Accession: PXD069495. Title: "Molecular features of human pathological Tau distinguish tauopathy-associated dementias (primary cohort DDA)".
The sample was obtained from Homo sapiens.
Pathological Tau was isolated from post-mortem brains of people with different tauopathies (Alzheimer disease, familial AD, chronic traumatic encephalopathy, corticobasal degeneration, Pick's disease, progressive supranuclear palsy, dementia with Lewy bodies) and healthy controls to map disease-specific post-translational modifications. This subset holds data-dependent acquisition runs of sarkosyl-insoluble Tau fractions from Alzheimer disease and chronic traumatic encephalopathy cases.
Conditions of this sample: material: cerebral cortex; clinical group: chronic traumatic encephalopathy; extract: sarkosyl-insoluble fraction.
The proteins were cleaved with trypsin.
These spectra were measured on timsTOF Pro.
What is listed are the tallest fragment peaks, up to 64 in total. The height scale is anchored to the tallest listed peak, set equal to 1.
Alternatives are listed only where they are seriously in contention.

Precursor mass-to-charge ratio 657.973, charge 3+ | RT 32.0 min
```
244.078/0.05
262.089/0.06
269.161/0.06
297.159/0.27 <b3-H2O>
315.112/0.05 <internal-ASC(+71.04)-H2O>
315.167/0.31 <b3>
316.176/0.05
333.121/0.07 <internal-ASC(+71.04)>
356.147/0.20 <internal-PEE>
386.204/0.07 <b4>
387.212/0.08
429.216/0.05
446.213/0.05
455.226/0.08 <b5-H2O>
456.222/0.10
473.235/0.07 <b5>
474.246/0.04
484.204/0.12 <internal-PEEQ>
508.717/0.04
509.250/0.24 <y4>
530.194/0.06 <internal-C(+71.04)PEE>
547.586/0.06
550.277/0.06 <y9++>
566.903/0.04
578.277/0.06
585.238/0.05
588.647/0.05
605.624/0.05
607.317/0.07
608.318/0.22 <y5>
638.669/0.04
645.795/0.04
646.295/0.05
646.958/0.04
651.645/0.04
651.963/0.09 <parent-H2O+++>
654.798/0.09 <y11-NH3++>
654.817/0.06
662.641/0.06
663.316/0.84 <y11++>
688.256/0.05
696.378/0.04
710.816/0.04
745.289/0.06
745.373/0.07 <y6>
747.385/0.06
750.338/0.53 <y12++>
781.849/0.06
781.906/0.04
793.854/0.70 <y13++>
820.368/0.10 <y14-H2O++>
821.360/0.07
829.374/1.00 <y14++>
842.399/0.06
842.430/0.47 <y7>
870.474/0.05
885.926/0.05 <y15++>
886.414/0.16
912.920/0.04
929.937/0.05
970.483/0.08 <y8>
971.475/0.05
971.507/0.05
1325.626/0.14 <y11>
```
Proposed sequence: NSIASC(+71.04)PEEQPHVGNYR
ID confidence: secure, 99%
Modifications: propionamide on C6
Calculated mass: 1970.8905 Da
Explained intensity: 73%
Organism: Homo sapiens
Neutral mass: 1970.897 Da
Stretches of unproven order: N1-S2, P7-E8, G14-R17